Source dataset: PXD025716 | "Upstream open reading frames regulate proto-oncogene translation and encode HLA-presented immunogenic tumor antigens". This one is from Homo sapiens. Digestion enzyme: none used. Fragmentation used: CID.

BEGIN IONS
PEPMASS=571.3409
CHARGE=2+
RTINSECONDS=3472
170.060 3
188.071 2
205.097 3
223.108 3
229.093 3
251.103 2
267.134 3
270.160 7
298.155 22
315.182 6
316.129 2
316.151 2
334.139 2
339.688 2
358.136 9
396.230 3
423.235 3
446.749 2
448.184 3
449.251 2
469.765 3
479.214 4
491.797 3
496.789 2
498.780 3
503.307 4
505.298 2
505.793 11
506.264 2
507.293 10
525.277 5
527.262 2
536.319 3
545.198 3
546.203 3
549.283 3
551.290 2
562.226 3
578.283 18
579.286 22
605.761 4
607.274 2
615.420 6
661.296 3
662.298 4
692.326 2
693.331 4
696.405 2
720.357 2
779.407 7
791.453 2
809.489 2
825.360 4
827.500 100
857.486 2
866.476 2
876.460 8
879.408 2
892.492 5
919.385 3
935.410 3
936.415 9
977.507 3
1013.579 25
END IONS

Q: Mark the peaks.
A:
| m/z | ion |
|---|---|
| 615.420 | y(5) |
| 827.500 | y(7) |
| 1013.579 | y(8) |
| 507.293 | y(8)++ |
| 315.182 | b(2) |
| 527.262 | b(4) |
| 449.251 | b(7)++ |
| 505.793 | b(8)++ |
| 809.489 | y(7)-H2O |
| 498.780 | y(8)-NH3++ |
| 298.155 | b(2)-NH3 |
| 496.789 | b(8)-H2O++ |
| 696.405 | internal PDRITL |

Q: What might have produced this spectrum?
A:
- KWPDRITLL - 0.99
Probably co-isolated: TDVYVNNEW, charge 2, m/z 570.25; its peaks: y(1) 205.097, b(3) 316.151, y(2) 334.139, y(3) 448.184, b(4) 479.214, y(4) 562.226, b(5) 578.283, y(5) 661.296, b(6) 692.326, b(8) 935.410